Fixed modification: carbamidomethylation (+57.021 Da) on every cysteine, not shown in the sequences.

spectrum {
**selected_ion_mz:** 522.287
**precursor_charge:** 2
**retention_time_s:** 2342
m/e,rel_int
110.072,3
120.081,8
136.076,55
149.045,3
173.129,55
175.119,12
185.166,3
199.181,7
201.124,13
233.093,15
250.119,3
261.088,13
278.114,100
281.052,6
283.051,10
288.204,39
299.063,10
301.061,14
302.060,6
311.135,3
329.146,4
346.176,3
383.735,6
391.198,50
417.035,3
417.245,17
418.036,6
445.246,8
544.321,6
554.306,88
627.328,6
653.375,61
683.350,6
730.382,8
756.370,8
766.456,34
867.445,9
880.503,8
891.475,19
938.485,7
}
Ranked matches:
* YNLVHELR (99%)
Intensity explained: 68% | From protein: Trafficking protein particle complex subunit 11 (TRAPPC11, Q7Z392) | Position in protein: 251-258 | Organism: Homo sapiens | Observed mass: 1042.559 Da | Residues the ladder does not order: none
Matched peaks:
| m/z | ion |
|---|---|
| 110.072 | imm(H) |
| 136.076 | imm(Y) |
| 175.119 | y1 |
| 250.119 | a2 |
| 261.088 | b2-17 |
| 278.114 | b2 |
| 288.204 | y2 |
| 383.735 | y6^2 |
| 391.198 | b3 |
| 417.245 | y3 |
| 554.306 | y4 |
| 627.328 | b5 |
| 653.375 | y5 |
| 756.370 | b6 |
| 766.456 | y6 |
| 880.503 | y7 |

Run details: Sample origin: Homo sapiens. Which fragmentation method? HCD.